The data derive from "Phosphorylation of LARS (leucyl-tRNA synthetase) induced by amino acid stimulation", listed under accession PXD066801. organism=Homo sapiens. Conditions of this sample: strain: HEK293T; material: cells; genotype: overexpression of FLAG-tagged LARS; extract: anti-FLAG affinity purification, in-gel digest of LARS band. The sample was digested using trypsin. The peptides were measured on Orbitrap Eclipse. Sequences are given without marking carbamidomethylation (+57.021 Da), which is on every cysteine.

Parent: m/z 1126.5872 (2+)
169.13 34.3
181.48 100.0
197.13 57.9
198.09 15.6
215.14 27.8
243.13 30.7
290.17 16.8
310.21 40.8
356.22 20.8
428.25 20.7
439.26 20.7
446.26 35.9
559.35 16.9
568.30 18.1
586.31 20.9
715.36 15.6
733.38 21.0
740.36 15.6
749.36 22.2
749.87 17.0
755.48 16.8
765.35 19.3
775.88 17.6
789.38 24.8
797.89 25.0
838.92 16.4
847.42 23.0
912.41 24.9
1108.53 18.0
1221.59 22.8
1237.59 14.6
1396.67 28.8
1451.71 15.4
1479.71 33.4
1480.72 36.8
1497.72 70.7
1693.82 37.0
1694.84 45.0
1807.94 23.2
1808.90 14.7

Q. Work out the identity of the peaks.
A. 290.17 y3, 446.26 y5, 559.35 y6, 755.48 y8, 243.13 b2, 356.22 b3, 586.31 b5, 733.38 b6, 1396.67 b12, 1497.72 b13, 749.36 b13 2+, 797.89 b14 2+, 1693.82 b15, 847.42 b15 2+, 428.25 y5-H2O, 439.26 b4-H2O, 568.30 b5-H2O, 715.36 b6-H2O, 1479.71 b13-H2O, 740.36 b13-H2O 2+, 789.38 b14-NH3 2+, 838.92 b15-NH3 2+, 215.14 a2, 169.13 internal PV-CO, 197.13 internal PV, 310.21 internal PVI, 1480.72 b13-H2O isotope, 1694.84 b15 isotope

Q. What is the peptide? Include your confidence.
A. ELLTEFGYKGEETPVIVGSAL
Posterior probability: 99%

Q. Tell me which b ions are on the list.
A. b2, b3, b5, b6, b12, b13, b14 and b15.